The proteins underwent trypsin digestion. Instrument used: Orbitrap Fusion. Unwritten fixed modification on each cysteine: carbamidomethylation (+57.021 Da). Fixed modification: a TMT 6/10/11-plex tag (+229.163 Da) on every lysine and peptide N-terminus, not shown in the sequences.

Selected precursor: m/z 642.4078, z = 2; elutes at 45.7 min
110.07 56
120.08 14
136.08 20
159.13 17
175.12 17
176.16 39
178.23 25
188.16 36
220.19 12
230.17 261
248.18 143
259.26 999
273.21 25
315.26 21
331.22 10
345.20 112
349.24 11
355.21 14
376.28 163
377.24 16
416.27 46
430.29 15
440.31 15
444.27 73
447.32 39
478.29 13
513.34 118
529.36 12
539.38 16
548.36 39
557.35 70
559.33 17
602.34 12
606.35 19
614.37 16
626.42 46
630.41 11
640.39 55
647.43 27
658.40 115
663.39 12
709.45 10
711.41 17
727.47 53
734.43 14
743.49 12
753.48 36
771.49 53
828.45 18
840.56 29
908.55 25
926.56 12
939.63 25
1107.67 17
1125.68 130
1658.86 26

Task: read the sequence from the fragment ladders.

The precursor's neutral mass is 1282.801 Da, given m/z 642.4078 and charge 2+.

y series from the C-terminal end, starting value H2O + H+ (19.018):
y1 376.28: +357.26 = K(+229.16)
y2 513.34: +137.06 = H
y3 626.42: +113.08 = L/I
y4 727.47: +101.05 = T
y5 840.56: +113.09 = L/I
y6 939.63: +99.07 = V
Last y ion to whole peptide (MH+): 344.18 = D with the terminal +229.16

Reading the b ions from the N-terminus, with a proton (1.007) as the start:
b1 345.20: +344.19 = D with the terminal +229.16
b2 444.27: +99.07 = V
b3 557.35: +113.08 = L/I
b4 658.40: +101.05 = T
b5 771.49: +113.09 = L/I
b6 908.55: +137.06 = H
Last b -> MH+ - H2O (whole peptide): 357.25 = K(+229.16)

The peptide DVLTIHK is the match, with a theoretical mass of 1282.801 Da. The ladders do not distinguish L from I.

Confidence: 99%
Fragment ions: 110.07 is immonium H; 230.17 is tag ion; 345.20 is b1; 376.28 is y1; 416.27 is a2; 444.27 is b2; 513.34 is y2; 529.36 is a3; 557.35 is b3; 626.42 is y3; 630.41 is a4; 640.39 is b4-H2O; 658.40 is b4; 709.45 is y4-H2O; 727.47 is y4; 743.49 is a5; 753.48 is b5-H2O; 771.49 is b5; 840.56 is y5; 908.55 is b6; 939.63 is y6